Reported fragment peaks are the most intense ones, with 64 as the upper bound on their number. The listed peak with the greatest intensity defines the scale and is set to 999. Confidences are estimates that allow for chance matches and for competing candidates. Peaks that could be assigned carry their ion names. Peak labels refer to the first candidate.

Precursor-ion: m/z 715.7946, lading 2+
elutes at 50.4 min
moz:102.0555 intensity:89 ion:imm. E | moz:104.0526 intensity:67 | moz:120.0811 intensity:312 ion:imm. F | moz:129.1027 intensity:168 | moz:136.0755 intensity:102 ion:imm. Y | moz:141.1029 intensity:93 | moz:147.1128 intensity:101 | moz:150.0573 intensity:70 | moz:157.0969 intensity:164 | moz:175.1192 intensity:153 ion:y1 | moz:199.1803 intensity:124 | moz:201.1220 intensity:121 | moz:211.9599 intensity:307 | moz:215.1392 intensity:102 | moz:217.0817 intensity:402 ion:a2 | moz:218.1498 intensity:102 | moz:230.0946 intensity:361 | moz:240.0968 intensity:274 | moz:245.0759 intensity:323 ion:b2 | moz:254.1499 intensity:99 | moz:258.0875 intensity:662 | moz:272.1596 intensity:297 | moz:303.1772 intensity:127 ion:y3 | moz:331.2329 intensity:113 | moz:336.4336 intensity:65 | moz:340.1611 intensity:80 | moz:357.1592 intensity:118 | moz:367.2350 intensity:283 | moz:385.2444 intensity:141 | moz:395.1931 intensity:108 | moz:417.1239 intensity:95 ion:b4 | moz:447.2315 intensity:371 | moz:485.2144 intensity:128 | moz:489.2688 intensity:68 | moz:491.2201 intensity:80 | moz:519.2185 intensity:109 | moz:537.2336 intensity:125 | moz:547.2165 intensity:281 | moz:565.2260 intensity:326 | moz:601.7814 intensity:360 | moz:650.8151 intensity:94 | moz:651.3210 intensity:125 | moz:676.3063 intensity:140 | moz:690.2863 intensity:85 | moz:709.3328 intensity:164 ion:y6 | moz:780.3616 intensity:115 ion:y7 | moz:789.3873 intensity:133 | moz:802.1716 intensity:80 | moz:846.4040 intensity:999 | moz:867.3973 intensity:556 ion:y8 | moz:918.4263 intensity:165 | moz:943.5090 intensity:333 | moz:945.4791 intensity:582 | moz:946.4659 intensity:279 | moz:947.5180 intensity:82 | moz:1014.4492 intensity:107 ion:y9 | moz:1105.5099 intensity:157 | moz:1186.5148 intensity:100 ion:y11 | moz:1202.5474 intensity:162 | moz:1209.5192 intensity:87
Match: DEGDFSAENYAGR - very strong, 99%
Molecular formula: C59H83N17O25; Calculated monoisotopic mass: 1429.5746 Da; Mass error: +0.0 ppm; Matched intensity: 22%; Backbone bonds with an ion: 7 of 12; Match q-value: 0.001; Neutral mass: 1429.575 Da

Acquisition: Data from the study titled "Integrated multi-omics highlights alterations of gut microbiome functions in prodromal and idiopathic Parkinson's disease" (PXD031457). Recorded for this sample: organism: human gut metagenome; material: feces. The digest was prepared with trypsin. Data acquired on Q Exactive HF.